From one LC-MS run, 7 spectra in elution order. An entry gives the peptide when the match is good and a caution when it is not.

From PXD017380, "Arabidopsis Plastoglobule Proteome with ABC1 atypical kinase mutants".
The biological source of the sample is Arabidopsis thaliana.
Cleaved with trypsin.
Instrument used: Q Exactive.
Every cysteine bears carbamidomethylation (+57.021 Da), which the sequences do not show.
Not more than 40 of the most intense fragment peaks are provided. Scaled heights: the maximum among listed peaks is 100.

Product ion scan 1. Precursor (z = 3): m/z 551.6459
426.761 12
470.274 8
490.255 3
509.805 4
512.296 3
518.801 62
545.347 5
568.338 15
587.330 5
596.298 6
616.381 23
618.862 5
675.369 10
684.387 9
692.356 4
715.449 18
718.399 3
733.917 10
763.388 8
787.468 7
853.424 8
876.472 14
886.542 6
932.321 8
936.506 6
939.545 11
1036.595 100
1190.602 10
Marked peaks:
y5	545.347
y6 +A	616.381
y7 +V	715.449
y8(2+) +H	426.761
y9 +S	939.545
y9(2+)	470.274
y10 +P	1036.595
y10(2+)	518.801
y11(2+) +V	568.338
y12(2+) +T	618.862
y13(2+) +M	684.387
y14(2+) +V	733.917
y10-18(2+)	509.805
y13-18(2+)	675.369
Rank 1: SVVMTVPSHVASGLLR
Confidence in the match: 99%
PTMs: none
Calculated monoisotopic mass: 1651.9080 Da
Matched intensity: 76%
Bond coverage: 10 of 15

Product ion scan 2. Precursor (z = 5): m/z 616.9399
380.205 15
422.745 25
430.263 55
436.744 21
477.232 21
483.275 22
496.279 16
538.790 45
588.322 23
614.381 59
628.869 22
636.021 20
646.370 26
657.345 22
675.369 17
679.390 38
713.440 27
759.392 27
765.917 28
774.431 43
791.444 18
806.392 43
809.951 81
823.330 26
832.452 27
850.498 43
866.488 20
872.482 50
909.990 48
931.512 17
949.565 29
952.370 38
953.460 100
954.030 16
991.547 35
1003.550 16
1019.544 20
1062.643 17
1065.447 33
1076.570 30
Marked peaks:
y7	713.440
y8 +H	850.498
y9 +V	949.565
y10 +L	1062.643
y12(2+) +GH	628.869
y13(2+) +T	679.390
y14(2+) +W(+3.99)	774.431
y15(2+) +A	809.951
y16(2+) +L	866.488
y18(3+) +SS	636.021
b7	759.392
b7(2+)	380.205
b8 +L	872.482
b8(2+)	436.744
b9 +F	1019.544
b10 +G	1076.570
b10(2+)	538.790
b11(2+) +V	588.322
y14-17(2+)	765.917
a9	991.547
Rank 1: LNHHLSGLFGVSSLAW(+3.99)TGHLVHVAIPASR
Confidence in the match: 90%
PTMs: oxidation to kynurenine on W16
Calculated monoisotopic mass: 3079.6468 Da
Matched intensity: 50%
Bond coverage: 14 of 28

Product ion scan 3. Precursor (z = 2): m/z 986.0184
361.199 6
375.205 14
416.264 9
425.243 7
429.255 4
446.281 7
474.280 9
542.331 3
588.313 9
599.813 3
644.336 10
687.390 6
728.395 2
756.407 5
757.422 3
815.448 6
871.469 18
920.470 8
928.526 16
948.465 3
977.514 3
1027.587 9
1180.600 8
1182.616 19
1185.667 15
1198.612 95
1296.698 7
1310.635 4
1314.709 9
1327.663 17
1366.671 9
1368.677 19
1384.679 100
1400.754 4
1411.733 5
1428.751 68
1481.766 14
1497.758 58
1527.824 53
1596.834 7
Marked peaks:
y6	644.336
y7 +L	757.422
y8 +N	871.469
y11 +P(+15.99)VD	1198.612
y11(2+)	599.813
y12 +E	1327.663
y13 +G	1384.679
y14 +L	1497.758
y15 +V	1596.834
b3 +IFN	375.205
b4 +V	474.280
b14	1481.766
y11-18	1180.600
y12-17	1310.635
y13-18	1366.671
y17-18(2+)	920.470
b7-17	756.407
a4	446.281
p-17(2+)	977.514
Rank 1: IFNVLGEP(+15.99)VDNLGPVDTR
Confidence in the match: 40%
Alternatives: other (prob. 60%)

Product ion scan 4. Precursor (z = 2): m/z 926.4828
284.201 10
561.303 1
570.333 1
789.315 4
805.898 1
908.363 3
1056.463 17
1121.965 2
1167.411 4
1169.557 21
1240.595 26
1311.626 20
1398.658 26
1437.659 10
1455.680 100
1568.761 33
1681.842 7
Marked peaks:
y14	1681.842
b3 +AVL	284.201
b13	1455.680
b14 +L	1568.761
Rank 1: AVLSSFLTQTEDYLHK
Confidence in the match: 60%
Alternatives: other (prob. 40%)

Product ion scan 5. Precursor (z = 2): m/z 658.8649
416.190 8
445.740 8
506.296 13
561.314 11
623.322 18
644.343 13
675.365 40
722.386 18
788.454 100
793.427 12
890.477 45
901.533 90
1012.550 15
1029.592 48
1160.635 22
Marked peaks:
y5	675.365
y6 +L	788.454
y7 +I	901.533
y8 +Q	1029.592
y9 +M	1160.635
Rank 1: GVMQILNCVIR(+14.02)
Confidence in the match: 85%
Alternatives: other (prob. 15%)
PTMs: methylation on R11
Calculated monoisotopic mass: 1315.7104 Da
Matched intensity: 65%
Bond coverage: 5 of 10

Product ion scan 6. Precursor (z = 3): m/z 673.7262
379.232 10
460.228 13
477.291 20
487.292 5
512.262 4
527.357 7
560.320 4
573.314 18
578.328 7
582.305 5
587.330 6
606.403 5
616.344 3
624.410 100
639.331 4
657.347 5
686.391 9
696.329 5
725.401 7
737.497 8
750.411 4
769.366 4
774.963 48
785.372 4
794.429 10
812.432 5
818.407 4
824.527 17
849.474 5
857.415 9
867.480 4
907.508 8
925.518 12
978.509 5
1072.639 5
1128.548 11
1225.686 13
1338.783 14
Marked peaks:
y5	527.357
y6 +P	624.410
y7 +L	737.497
y8 +S	824.527
y10 +TF	1072.639
y12 +IH(+15.99)	1338.783
y14(2+) +PL	774.963
y9-18(2+)	477.291
int(LPPA)	379.232
int(PLIH(+15.99)T)	578.328
int(PLIH(+15.99)TF)	725.401
Rank 1: VIEEPLIH(+15.99)TFSLPPALVK
Confidence in the match: 40%
Alternatives: other (prob. 60%)

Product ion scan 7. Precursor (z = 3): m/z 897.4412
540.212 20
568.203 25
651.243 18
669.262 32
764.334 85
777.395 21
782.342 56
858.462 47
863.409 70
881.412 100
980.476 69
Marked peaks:
b5	568.203
b6 +T	669.262
b7 +I	782.342
b8 +V	881.412
b9 +V	980.476
b6-18	651.243
b7-18	764.334
b8-18	863.409
a5	540.212
Rank 1: GAM(+15.99)EYTIVVAETADSPATLQYLAPY
Confidence in the match: 60%
Alternatives: other (prob. 40%)